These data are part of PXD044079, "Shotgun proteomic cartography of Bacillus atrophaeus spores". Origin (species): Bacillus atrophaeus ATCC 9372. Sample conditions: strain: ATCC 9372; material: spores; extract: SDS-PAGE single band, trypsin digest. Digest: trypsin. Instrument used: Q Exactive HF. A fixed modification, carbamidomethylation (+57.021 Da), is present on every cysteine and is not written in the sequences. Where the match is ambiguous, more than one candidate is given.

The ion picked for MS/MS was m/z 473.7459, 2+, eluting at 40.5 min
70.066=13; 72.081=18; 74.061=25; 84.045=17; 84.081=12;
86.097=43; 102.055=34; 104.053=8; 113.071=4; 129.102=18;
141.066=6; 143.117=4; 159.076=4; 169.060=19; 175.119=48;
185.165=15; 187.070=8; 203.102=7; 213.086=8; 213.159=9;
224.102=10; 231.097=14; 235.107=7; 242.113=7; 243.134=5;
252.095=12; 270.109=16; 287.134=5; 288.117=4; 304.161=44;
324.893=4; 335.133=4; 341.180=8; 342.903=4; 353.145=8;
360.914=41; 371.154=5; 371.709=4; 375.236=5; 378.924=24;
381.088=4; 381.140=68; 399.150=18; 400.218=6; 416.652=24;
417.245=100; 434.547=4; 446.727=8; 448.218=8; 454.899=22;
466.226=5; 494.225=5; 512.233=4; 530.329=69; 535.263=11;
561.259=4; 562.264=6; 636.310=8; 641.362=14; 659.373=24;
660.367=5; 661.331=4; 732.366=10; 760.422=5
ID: EGTEIIER
Certainty: confident
Theoretical neutral mass: 945.4767 Da | Precursor error: +0.6 ppm | Bond coverage: 6 of 7 | Taxon: Bacillus atrophaeus | Order not shown by the fragments: E1-G2
Identified fragments:
- Imm-T, 74.061
- Imm-E-H2O, 84.045
- Imm-L/I, 86.097
- a1+, 102.055
- a2+, 159.076
- b2-H2O+, 169.060
- y1+, 175.119
- b2+, 187.070
- internal TE-CO, 203.102
- internal TE-H2O, 213.086
- internal TE, 231.097
- internal EI, 243.134
- b3-H2O+, 270.109
- y2-NH3+, 287.134
- b3+, 288.117
- y2+, 304.161
- y6-H2O++, 371.709
- b4-H2O+, 399.150
- y3-NH3+, 400.218
- y3+, 417.245
- b5-H2O+, 512.233
- y4+, 530.329
- y5-H2O+, 641.362
- y5+, 659.373
- y6+, 760.422